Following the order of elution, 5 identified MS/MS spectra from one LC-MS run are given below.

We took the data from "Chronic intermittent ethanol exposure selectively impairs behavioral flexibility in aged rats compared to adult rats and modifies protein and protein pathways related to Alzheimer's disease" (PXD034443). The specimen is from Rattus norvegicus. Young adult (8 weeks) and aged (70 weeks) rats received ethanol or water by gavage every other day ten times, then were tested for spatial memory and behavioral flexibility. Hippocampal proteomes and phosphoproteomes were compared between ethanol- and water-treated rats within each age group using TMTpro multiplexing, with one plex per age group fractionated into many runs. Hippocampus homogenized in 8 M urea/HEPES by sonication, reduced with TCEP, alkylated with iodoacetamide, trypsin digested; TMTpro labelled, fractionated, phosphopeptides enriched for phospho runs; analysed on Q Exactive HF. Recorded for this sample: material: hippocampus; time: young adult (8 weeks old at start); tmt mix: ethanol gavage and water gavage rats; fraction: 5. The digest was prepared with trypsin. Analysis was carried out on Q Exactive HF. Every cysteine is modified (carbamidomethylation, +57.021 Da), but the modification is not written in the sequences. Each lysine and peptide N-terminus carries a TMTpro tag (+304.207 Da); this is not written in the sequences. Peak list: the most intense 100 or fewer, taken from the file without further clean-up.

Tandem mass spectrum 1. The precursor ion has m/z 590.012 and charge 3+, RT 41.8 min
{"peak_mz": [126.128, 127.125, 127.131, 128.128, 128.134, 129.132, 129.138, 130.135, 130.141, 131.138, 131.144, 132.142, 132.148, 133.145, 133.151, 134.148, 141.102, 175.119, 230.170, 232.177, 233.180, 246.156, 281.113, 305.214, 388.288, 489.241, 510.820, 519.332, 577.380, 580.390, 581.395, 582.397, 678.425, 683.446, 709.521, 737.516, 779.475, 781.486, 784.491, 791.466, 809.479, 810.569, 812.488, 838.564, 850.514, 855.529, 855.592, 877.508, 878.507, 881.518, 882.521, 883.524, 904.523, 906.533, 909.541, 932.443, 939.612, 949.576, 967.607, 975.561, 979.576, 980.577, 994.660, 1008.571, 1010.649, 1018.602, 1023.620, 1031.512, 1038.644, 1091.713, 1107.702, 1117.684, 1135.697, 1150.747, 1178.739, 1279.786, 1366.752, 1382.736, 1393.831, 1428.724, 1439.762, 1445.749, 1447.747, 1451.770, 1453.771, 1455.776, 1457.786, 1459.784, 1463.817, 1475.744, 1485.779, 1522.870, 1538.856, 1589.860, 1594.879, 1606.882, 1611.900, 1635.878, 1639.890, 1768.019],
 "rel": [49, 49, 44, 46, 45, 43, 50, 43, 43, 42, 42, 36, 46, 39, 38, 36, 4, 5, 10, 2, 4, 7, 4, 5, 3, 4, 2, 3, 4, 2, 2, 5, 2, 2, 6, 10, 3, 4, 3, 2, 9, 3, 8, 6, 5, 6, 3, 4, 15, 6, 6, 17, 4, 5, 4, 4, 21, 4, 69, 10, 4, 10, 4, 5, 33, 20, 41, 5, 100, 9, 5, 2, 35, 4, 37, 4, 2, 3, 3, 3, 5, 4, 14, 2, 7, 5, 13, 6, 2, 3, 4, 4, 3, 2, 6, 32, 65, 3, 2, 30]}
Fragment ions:
175.119  y1 +R
246.156  y2 +A
489.241  y4 +NE
932.443  y8
1031.512  y9 +V
737.516  b1 +K
519.332  b4²⁺ +VSN
1150.747  b5 +L
1279.786  b6 +E
1393.831  b7 +N
1522.870  b8 +E
510.820  b4-NH3²⁺
709.521  a1
1768.019  precursor
305.214  intact tag
126.128  tag reporter
127.125  tag reporter
127.131  tag reporter
128.128  tag reporter
128.134  tag reporter
129.132  tag reporter
129.138  tag reporter
130.135  tag reporter
130.141  tag reporter
131.138  tag reporter
131.144  tag reporter
132.142  tag reporter
132.148  tag reporter
133.145  tag reporter
133.151  tag reporter
134.148  tag reporter
Top candidate: KVSNLENEAR, 0.90

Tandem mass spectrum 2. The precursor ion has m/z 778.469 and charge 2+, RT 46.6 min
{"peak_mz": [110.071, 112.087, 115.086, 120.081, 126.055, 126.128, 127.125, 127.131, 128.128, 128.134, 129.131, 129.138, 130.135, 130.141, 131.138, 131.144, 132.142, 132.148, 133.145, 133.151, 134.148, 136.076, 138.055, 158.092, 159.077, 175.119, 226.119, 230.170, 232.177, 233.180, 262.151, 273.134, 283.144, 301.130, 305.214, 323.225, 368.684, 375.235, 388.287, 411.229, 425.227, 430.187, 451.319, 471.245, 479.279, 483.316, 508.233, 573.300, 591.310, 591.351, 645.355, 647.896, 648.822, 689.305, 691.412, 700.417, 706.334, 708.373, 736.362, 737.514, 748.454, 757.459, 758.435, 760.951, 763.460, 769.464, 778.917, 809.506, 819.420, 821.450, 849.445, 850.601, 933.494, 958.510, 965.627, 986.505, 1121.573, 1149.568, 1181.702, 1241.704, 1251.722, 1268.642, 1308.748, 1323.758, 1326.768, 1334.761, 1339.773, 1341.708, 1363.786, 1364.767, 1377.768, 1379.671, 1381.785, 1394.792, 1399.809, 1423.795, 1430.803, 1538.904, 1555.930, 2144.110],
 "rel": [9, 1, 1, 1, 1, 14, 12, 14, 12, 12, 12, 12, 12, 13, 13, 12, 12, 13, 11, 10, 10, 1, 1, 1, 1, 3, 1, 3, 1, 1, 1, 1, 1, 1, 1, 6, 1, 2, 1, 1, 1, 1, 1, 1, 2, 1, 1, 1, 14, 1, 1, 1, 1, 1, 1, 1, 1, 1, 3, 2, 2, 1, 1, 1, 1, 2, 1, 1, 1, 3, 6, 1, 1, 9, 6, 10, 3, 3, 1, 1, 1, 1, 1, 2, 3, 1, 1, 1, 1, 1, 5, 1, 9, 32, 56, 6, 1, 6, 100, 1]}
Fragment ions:
175.119  y1 +R
262.151  y2 +S
375.235  y3 +L
591.310  y5 +SE
706.334  y6 +D
819.420  y7 +L
737.514  b1 +K
850.601  b2 +L
965.627  b3 +D
1181.702  b5 +SE
591.351  b5²⁺
647.896  b6²⁺ +L
691.412  b7²⁺ +S
158.092  y1-NH3
573.300  y5-H2O
689.305  y6-NH3
769.464  precursor-H2O²⁺
1555.930  precursor
112.087  immonium R-NH3
305.214  intact tag
126.128  tag reporter
127.125  tag reporter
127.131  tag reporter
128.128  tag reporter
128.134  tag reporter
129.131  tag reporter
129.138  tag reporter
130.135  tag reporter
130.141  tag reporter
131.138  tag reporter
131.144  tag reporter
132.142  tag reporter
132.148  tag reporter
133.145  tag reporter
133.151  tag reporter
134.148  tag reporter
Top candidate: KLDSELSR, 0.90

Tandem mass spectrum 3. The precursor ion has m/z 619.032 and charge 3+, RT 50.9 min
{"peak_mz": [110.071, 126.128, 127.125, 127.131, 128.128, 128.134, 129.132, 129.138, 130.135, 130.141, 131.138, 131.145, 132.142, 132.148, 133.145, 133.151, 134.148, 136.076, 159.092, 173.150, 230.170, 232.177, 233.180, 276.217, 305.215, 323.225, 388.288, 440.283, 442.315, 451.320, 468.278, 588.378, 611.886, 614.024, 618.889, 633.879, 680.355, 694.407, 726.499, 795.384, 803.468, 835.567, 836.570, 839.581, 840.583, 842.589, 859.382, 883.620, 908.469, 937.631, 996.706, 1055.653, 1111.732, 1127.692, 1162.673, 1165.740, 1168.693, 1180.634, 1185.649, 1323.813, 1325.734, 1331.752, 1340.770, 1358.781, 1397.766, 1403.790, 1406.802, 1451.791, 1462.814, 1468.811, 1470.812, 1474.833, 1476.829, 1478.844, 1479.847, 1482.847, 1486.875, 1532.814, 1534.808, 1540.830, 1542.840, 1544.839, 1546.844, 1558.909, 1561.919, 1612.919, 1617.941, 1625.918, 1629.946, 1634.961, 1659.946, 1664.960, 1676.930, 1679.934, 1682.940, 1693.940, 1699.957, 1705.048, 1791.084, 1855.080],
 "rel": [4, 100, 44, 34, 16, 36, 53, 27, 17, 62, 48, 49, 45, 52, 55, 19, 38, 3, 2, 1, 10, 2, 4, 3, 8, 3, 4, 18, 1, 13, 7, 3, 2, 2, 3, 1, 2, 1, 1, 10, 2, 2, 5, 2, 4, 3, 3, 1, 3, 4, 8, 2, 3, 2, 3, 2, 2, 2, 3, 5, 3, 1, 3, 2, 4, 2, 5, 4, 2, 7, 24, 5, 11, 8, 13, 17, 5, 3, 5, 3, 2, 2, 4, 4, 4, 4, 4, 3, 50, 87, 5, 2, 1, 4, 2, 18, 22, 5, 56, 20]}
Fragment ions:
451.320  y1 +K
883.620  y2 +K
442.315  y2²⁺
996.706  y3 +L
1111.732  y4 +D
694.407  y6²⁺ +M(ox)E
468.278  b1 +Y
859.382  b4 +M(ox)ED
611.886  y5-H2O²⁺
1323.813  y6-CH4SO
680.355  b3-CH4SO
795.384  b4-CH4SO
908.469  b5-CH4SO
1340.770  b6-CH4SO
440.283  a1
1855.080  precursor
136.076  immonium Y
305.215  intact tag
126.128  tag reporter
127.125  tag reporter
127.131  tag reporter
128.128  tag reporter
128.134  tag reporter
129.132  tag reporter
129.138  tag reporter
130.135  tag reporter
130.141  tag reporter
131.138  tag reporter
131.145  tag reporter
132.142  tag reporter
132.148  tag reporter
133.145  tag reporter
133.151  tag reporter
134.148  tag reporter
Top candidate: YM(ox)EDLKK, 0.90

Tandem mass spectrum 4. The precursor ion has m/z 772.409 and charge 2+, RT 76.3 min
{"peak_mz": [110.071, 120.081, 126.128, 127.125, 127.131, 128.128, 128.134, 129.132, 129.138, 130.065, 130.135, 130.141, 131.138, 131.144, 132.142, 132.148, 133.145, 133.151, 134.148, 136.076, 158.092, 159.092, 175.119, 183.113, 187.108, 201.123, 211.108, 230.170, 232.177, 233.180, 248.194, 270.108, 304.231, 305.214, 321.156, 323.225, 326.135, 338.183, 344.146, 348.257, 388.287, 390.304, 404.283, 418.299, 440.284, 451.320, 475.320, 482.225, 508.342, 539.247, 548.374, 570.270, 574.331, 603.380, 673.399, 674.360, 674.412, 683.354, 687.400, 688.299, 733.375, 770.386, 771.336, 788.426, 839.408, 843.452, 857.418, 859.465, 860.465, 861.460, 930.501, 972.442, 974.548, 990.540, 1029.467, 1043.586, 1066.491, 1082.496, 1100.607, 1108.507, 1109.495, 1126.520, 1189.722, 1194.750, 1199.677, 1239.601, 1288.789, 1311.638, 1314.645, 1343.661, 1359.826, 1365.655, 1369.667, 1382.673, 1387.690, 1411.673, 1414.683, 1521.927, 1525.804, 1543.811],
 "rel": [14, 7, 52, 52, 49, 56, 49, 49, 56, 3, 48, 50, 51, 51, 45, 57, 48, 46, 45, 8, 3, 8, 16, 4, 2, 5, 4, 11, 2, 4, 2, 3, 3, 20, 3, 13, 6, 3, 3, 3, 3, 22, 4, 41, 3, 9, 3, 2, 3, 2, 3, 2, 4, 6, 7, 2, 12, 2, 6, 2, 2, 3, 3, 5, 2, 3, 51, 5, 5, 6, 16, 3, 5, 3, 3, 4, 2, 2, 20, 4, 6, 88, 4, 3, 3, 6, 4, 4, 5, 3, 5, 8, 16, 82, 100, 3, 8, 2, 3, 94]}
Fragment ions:
175.119  y1 +R
338.183  y2 +Y
570.270  y4 +MT
683.354  y5 +L
770.386  y6 +S
857.418  y7 +S
972.442  y8 +D
1029.467  y9 +G
1126.520  y10 +P
418.299  b1 +L
687.400  b4 +PGD
861.460  b6 +SS
974.548  b7 +L
158.092  y1-NH3
321.156  y2-NH3
839.408  y7-H2O
1108.507  y10-H2O
1109.495  y10-NH3
843.452  b6-H2O
390.304  a1
1543.811  precursor
270.108  int PGD
136.076  immonium Y
305.214  intact tag
126.128  tag reporter
127.125  tag reporter
127.131  tag reporter
128.128  tag reporter
128.134  tag reporter
129.132  tag reporter
129.138  tag reporter
130.135  tag reporter
130.141  tag reporter
131.138  tag reporter
131.144  tag reporter
132.142  tag reporter
132.148  tag reporter
133.145  tag reporter
133.151  tag reporter
134.148  tag reporter
Top candidate: LPGDSSLMTYR, 0.99
Species: Rattus norvegicus

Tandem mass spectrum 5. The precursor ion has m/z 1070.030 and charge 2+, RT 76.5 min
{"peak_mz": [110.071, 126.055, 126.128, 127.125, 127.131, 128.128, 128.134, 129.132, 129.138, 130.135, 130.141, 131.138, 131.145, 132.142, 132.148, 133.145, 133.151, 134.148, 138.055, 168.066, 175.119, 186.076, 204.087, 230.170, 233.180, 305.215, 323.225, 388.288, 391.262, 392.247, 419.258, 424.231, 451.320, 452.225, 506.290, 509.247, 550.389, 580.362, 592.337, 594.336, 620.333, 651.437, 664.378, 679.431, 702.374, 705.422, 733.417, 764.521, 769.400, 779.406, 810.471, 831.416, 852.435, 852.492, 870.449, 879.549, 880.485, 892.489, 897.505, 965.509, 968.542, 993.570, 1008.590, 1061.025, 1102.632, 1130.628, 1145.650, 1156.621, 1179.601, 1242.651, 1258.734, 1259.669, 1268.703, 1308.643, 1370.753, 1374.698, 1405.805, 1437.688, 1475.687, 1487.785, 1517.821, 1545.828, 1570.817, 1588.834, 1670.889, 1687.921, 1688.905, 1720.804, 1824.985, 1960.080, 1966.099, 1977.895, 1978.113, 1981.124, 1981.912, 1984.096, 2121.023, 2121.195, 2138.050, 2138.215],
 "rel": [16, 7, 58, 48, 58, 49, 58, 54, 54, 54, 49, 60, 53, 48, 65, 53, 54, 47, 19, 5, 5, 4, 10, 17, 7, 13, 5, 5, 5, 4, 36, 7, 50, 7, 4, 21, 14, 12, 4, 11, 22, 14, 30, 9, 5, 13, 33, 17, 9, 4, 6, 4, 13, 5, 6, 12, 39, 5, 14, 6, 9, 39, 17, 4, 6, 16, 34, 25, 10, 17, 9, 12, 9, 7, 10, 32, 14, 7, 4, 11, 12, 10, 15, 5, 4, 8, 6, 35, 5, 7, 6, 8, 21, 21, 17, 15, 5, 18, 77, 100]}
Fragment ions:
175.119  y1 +R
664.378  y5
779.406  y6 +D
892.489  y7 +I
1179.601  y10 +GTE
1308.643  y11 +E
1437.688  y12 +E
1720.804  y15 +PGE
419.258  b1 +N
702.374  b4 +PGE
831.416  b5 +E
1475.687  b11
391.262  a1
1061.025  precursor-H2O²⁺
305.215  intact tag
126.128  tag reporter
127.125  tag reporter
127.131  tag reporter
128.128  tag reporter
128.134  tag reporter
129.132  tag reporter
129.138  tag reporter
130.135  tag reporter
130.141  tag reporter
131.138  tag reporter
131.145  tag reporter
132.142  tag reporter
132.148  tag reporter
133.145  tag reporter
133.151  tag reporter
134.148  tag reporter
Top candidate: NPGEEEGTEIDTLQFR, 0.90